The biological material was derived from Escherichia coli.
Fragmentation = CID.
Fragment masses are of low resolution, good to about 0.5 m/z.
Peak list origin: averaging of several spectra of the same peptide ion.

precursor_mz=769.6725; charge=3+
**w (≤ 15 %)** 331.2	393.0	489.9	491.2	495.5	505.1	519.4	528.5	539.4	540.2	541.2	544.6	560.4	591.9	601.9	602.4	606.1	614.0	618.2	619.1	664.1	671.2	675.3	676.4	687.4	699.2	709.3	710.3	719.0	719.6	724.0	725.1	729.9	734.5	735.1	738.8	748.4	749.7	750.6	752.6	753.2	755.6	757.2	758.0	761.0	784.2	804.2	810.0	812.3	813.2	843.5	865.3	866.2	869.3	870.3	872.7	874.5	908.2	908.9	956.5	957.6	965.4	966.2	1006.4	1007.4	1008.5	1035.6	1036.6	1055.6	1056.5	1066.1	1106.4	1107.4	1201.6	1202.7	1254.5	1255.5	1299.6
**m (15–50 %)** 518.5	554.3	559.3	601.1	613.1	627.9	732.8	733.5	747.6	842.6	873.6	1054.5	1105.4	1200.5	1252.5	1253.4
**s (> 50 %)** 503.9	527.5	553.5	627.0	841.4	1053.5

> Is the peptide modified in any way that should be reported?
No modification to report.

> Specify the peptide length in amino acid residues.
Its length is 22 residues.

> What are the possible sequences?
CGNCDAHLGHVFPDGPQPTGER, 0.99

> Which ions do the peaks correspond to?
559.3	y5+
687.4	y6+
841.4	y8+
956.5	y9+
1053.5	y10+
527.5	y10++
1200.5	y11+
601.1	y11++
1299.6	y12+
719.0	y13++
747.6	y14++
872.7	y16++
908.2	y17++
676.4	b13++
560.4	y5+ M+1
842.6	y8+ M+1
957.6	y9+ M+1
1054.5	y10+ M+1
1201.6	y11+ M+1